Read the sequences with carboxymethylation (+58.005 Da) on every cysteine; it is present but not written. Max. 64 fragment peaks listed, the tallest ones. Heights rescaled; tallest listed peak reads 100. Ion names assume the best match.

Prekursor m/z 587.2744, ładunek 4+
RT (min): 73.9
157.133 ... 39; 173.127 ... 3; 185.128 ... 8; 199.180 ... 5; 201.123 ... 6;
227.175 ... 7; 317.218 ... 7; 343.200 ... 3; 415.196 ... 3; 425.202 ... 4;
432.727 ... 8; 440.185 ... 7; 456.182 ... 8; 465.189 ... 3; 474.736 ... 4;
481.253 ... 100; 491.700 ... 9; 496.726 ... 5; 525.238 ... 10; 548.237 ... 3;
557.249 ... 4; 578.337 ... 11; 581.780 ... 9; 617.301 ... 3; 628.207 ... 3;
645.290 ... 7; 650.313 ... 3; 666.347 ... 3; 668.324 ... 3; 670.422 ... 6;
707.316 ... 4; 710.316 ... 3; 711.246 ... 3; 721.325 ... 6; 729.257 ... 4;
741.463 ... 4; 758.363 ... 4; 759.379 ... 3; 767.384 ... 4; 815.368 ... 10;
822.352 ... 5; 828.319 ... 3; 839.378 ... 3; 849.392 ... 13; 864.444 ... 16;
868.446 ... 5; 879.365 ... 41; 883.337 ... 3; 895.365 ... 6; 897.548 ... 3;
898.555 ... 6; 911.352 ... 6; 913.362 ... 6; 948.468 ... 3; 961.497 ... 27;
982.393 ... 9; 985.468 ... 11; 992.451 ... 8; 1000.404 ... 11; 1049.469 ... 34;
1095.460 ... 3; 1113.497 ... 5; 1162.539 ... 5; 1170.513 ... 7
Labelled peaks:
- y5, 707.316
- y6, 822.352
- y7, 879.365
- y7++, 440.185
- y8, 992.451
- y8++, 496.726
- y9, 1049.469
- y9++, 525.238
- y10, 1162.539
- y10++, 581.780
- y11++, 617.301
- y19+++, 721.325
- b2, 185.128
- b8, 913.362
- b10, 1113.497
- b10++, 557.249
- y7-CH4SO, 815.368
- y9-CH4SO, 985.468
- y14-NH3++, 759.379
- b8-H2O, 895.365
- b10-H2O, 1095.460
- b10-H2O++, 548.237
- a2, 157.133
Candidates: {"ALCN(+0.98)HDVTVTAIGIGDM(+15.99)FHEK": "70%", "ALCN(+0.98)HDVTVTAIGIGDMFH(+15.99)EK": "10%"}

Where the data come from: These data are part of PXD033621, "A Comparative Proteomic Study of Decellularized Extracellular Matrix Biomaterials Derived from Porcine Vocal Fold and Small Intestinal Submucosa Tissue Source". Source species: Sus scrofa. Sample details: material: small intestinal submucosa; treatment: decellularized (commercial). For digestion, trypsin was used. Source instrument: Orbitrap Fusion.